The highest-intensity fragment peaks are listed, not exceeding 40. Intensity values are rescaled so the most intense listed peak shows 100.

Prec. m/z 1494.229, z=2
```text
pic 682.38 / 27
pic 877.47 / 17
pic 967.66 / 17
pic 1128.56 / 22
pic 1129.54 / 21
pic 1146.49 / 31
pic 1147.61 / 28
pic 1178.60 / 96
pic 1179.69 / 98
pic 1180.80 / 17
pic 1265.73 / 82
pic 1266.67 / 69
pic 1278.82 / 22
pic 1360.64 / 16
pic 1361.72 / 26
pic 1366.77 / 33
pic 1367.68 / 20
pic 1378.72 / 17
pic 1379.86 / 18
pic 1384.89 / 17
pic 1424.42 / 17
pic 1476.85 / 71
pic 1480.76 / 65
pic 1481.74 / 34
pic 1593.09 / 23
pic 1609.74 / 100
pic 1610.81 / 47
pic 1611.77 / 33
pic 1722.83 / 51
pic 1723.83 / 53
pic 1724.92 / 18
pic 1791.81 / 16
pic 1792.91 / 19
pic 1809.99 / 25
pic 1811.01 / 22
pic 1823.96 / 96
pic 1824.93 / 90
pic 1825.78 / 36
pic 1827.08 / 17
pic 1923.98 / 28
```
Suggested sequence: STQDQFGISTVTLENTSPNATIDYLSGK
Estimated confidence: 90%
Elemental formula: C128H203N33O49
Bond coverage: 9 of 27
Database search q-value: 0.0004
Neutral mass: 2986.443 Da
What each peak is:
| m/z | ion |
|---|---|
| 682.38 | y6 |
| 877.47 | b8 |
| 967.66 | y9 |
| 1146.49 | b11-H2O |
| 1178.60 | y11 |
| 1265.73 | y12 or b12 |
| 1278.82 | y24²⁺ |
| 1360.64 | b13-H2O |
| 1361.72 | b13-NH3 |
| 1366.77 | y13 |
| 1367.68 | y13 isotope |
| 1378.72 | b13 |
| 1379.86 | b13 isotope |
| 1480.76 | y14 |
| 1481.74 | y14 isotope |
| 1609.74 | y15 |
| 1610.81 | y15 isotope |
| 1722.83 | y16 or b16 |
| 1791.81 | b17-H2O |
| 1809.99 | b17 |
| 1811.01 | b17 isotope |
| 1823.96 | y17 |
| 1824.93 | y17 isotope |

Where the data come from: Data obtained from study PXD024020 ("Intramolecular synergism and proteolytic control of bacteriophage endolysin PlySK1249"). Organisms in this study: Streptococcus agalactiae FSL S3-026 and Streptococcus dysgalactiae subsp. equisimilis SK1249. The digest was prepared with trypsin. Low-resolution MS/MS; allow 0.5 m/z on fragment masses.